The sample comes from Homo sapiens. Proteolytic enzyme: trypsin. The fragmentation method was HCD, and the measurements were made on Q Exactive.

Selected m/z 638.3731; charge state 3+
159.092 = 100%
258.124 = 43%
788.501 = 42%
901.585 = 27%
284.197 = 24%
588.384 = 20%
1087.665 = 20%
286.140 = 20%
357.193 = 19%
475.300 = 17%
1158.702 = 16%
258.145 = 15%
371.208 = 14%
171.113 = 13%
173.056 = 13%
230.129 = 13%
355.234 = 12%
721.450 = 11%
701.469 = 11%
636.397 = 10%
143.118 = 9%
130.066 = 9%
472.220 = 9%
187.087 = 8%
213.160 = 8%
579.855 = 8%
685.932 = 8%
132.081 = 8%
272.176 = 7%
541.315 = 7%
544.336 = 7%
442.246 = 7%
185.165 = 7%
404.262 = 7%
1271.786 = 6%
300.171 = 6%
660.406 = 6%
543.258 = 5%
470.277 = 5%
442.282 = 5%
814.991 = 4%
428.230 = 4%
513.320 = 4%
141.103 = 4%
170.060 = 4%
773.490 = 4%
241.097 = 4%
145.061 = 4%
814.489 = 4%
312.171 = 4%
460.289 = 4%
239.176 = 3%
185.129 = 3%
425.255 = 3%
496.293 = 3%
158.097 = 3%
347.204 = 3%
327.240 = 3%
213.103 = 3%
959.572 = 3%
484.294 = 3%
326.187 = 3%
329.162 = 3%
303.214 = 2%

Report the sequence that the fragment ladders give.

Precursor: m/z 638.3731; charge: 3+; neutral mass: 1912.097 Da.

y series, read from the C-terminus, starting from water plus a proton (19.018):
y2 303.214: +284.196 = a gap consistent with K + R
y3 404.262: +101.048 = T
y4 475.300: +71.038 = A
y5 588.384: +113.084 = L/I
y6 701.469: +113.085 = L/I
y7 788.501: +87.032 = S
y8 901.585: +113.084 = L/I
y9 1087.665: +186.080 = W
y10 1158.702: +71.037 = A
y11 1271.786: +113.084 = L/I
Spacing between the final y ion and MH+: 641.32 = an open gap

b-ion ladder, read starting at the N-terminus, from a single proton (1.007):
b2 173.056: +172.049 = a gap consistent with D + G
b3 286.140: +113.084 = L/I
b4 472.220: +186.080 = W
b5 543.258: +71.038 = A

Joining the ladders at b 543.258 and y 1271.786: 99.07 = V

Combined: [gap 172.049]LWAVLAWLSLLAT[gap 284.196]. These steps give only the mass of each gap. Leu and Ile weigh the same, so both are written L.

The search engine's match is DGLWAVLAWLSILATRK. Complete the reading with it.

172.049 Da is DG, whose residues add up to 172.048.
284.196 Da is RK, whose residues add up to 284.196.
Peptide mass: 1912.093 Da (calculated).

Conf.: 0.99
Annotated peaks: {"y2 +RK": 303.21, "y3 +T": 404.26, "y4 +A": 475.30, "y5 +L": 588.38, "y6 +I": 701.47, "y7 +S": 788.50, "y8 +L": 901.59, "y9 +W": 1087.67, "y9++": 544.34, "y10 +A": 1158.70, "y10++": 579.86, "y11 +L": 1271.79, "y11++": 636.40, "y12++ +V": 685.93, "y13++ +A": 721.45, "y14++ +W": 814.49, "b2 +DG": 173.06, "b3 +L": 286.14, "b4 +W": 472.22, "b5 +A": 543.26, "a2": 145.06, "a3": 258.15, "int. GL-CO": 143.12, "int. GL": 171.11, "int. LA": 185.13, "int. VL-CO": 185.17, "int. VL": 213.16, "int. WA-CO": 230.13, "int. WA": 258.12, "int. LW-CO": 272.18, "int. AVL": 284.20, "int. LW": 300.17, "int. AVLA": 355.23, "int. GLW": 357.19, "int. LWA": 371.21, "int. GLWA": 428.23, "int. LWAV": 470.28, "int. LAWL": 484.29, "imm(W)": 159.09, "y14++ 13C": 814.99}